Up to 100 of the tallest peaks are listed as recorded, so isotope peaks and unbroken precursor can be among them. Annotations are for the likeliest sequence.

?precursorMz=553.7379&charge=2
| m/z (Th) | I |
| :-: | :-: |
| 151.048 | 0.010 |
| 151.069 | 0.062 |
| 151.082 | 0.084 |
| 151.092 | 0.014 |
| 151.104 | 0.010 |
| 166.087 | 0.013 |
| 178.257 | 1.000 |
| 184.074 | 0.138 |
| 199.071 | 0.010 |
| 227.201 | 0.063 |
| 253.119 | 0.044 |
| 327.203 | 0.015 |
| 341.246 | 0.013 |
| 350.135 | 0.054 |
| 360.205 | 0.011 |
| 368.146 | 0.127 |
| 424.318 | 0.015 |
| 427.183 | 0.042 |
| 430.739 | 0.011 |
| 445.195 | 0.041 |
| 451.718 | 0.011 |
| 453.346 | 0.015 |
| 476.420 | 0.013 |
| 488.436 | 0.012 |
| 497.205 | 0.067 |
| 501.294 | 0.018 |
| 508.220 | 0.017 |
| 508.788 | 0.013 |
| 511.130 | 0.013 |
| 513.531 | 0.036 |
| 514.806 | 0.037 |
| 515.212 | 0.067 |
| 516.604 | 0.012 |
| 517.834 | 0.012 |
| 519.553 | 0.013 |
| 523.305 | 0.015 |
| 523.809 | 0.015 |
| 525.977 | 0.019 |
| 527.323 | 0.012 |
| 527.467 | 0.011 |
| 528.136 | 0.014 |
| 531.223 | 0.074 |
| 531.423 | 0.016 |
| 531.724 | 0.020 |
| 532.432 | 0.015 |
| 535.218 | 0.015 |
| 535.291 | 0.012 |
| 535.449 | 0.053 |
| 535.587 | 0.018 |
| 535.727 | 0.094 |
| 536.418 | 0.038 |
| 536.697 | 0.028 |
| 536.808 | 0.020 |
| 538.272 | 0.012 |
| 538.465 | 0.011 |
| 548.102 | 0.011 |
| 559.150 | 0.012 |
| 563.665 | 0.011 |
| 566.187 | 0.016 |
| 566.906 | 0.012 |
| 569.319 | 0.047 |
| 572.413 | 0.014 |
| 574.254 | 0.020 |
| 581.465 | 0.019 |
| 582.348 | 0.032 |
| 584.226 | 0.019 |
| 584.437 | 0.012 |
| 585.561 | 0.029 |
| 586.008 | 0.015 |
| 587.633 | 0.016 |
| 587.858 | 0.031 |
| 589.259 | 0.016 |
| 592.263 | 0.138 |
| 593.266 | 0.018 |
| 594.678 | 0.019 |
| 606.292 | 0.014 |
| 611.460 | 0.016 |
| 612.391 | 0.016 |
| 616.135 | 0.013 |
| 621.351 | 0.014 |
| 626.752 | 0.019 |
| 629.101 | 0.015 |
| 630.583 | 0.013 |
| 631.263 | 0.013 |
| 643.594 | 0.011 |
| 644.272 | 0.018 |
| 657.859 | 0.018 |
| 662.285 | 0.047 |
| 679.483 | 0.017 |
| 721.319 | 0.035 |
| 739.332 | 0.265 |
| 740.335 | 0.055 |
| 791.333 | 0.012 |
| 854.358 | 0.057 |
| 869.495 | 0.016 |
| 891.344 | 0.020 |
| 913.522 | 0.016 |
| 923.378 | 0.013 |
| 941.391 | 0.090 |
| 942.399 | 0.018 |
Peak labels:
- 739.332: b6+
- 592.263: b5+
- 368.146: y3+
- 941.391: b8+
- 515.212: y4+
- 497.205: y4-H2O+
- 854.358: b7+
- 740.335: b6+ M+1
- 350.135: y3-H2O+
- 662.285: y5+
- 253.119: y2+
- 427.183: b4-H2O+
- 445.195: b4+
- 721.319: b6-H2O+
- 574.254: b5-H2O+
- 644.272: y5-H2O+
- 593.266: b5+ M+1
- 942.399: b8+ M+1
- 923.378: b8-H2O+
- 166.087: y1+
- 791.333: y6+
Peptide: EVSEFFDSF (confident)
Mods: none
Molecular formula: C52H67N9O18
Theoretical neutral mass: 1105.4604 Da
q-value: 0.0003
Taxon: Homo sapiens

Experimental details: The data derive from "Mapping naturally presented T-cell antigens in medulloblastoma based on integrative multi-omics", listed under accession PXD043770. The sample comes from Homo sapiens. Sample details: material: brain tumor tissue; clinical group: medulloblastoma; extract: HLA class I immunoprecipitation (W6/32). The peptides were not produced by a protease digestion step. The peptide ions were fragmented by CID; the mass spectrometer was Orbitrap Fusion Lumos.